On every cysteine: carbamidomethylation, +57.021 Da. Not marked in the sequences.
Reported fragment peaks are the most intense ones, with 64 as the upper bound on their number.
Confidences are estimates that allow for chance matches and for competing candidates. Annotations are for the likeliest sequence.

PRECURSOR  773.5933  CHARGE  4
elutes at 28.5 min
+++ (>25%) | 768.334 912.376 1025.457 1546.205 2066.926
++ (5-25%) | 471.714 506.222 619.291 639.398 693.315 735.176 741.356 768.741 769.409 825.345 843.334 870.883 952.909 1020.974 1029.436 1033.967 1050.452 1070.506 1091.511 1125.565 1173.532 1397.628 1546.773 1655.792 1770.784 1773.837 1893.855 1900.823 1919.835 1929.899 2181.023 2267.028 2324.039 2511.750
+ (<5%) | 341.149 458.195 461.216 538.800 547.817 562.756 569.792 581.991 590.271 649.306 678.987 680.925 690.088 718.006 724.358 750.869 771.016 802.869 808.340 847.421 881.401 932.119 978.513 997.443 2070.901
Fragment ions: 341.15 = y6^2, 768.33 = y7 +S, 825.35 = y8 +G, 912.38 = y9 +S, 1025.46 = y10 +I, 843.33 = b8, 471.71 = b9^2 +V, 1029.44 = b10 +S, 802.87 = b15^2, 1919.84 = b18 +PSM, 2066.93 = b19 +F, 1033.97 = b19^2, 2267.03 = b21 +IS, 2324.04 = b22 +G, 506.22 = b10-H2O^2, 562.76 = b11-H2O^2, 1770.78 = b17-H2O
Potential peptides:
  EHSGDVMSVSINPHNPSMFISGSCDSTAK: fairly confident, 90%
Error: -1.3 ppm
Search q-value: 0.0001
Precursor neutral mass: 3090.344 Da
Order taken from the database: E1-S8, I11-N15, P16-M18, C24-K29

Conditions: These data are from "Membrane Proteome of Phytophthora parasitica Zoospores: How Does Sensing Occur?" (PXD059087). organism=Phytophthora nicotianae. The sample: material: zoospore flagella membrane fraction; time: zoospore stage; medium: V8 liquid medium, then 2% water agar for 7 days, zoospores released in water; extract: membrane-enriched (Mem-PER), SDS-PAGE gel band in-gel tryptic digest. The sample was digested using trypsin. Mass spectrometer: timsTOF Pro.